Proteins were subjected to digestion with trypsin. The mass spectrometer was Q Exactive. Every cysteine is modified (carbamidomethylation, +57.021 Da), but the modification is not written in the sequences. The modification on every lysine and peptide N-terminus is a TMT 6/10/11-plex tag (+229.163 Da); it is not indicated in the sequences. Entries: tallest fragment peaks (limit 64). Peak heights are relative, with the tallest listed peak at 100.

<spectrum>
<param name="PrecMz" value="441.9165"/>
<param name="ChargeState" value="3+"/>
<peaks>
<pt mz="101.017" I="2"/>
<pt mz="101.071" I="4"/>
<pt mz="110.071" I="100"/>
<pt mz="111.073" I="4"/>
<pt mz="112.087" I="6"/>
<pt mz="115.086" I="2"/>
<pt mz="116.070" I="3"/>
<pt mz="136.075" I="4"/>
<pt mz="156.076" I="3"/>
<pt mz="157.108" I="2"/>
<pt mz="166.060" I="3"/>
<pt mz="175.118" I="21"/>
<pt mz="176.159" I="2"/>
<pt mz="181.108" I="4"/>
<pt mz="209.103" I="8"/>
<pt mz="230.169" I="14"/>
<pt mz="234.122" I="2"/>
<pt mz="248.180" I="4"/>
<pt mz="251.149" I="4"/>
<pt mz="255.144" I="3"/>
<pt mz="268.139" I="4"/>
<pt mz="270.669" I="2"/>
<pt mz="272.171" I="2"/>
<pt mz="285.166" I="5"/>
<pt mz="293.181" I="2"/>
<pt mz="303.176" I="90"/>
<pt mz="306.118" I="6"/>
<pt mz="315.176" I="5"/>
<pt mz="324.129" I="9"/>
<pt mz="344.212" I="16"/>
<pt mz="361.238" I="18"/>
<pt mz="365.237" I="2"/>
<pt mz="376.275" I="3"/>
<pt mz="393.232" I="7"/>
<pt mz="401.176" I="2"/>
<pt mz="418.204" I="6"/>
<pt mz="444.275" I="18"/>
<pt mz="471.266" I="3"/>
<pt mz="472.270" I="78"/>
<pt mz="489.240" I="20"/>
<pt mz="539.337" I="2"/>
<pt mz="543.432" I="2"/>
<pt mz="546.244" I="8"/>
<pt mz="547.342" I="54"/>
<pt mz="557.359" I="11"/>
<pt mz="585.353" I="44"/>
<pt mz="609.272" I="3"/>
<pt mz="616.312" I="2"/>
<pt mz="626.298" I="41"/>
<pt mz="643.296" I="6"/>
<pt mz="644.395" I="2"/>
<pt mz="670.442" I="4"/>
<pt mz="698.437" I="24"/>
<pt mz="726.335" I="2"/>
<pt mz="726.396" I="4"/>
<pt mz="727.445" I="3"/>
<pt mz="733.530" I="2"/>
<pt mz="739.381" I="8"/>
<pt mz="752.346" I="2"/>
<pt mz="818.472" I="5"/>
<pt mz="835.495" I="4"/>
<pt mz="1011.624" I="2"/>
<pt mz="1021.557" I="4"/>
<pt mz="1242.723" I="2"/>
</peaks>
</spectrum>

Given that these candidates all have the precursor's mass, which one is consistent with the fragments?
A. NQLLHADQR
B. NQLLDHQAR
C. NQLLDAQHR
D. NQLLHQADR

It is A, NQLLHADQR. Counting the matched b and y ions gives 12 for A, 7 for B, 7 for C and 9 for D.

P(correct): 99%
Fragment ions: 101.071 (Imm-Q) | 110.071 (Imm-H) | 111.073 (Imm-H M+1) | 112.087 (Imm-R-NH3) | 157.108 (y1-H2O) | 175.118 (y1) | 181.108 (int. HA-CO) | 209.103 (int. HA) | 230.169 (intact tag) | 251.149 (int. LH) | 285.166 (y2-H2O) | 303.176 (y2) | 324.129 (int. HAD) | 344.212 (b1) | 401.176 (y3-NH3) | 418.204 (y3) | 444.275 (a2) | 472.270 (b2) | 489.240 (y4) | 557.359 (a3) | 585.353 (b3) | 609.272 (y5-NH3) | 626.298 (y5) | 670.442 (a4) | 698.437 (b4) | 739.381 (y6) | 818.472 (b5-NH3) | 835.495 (b5) | 1021.557 (b7)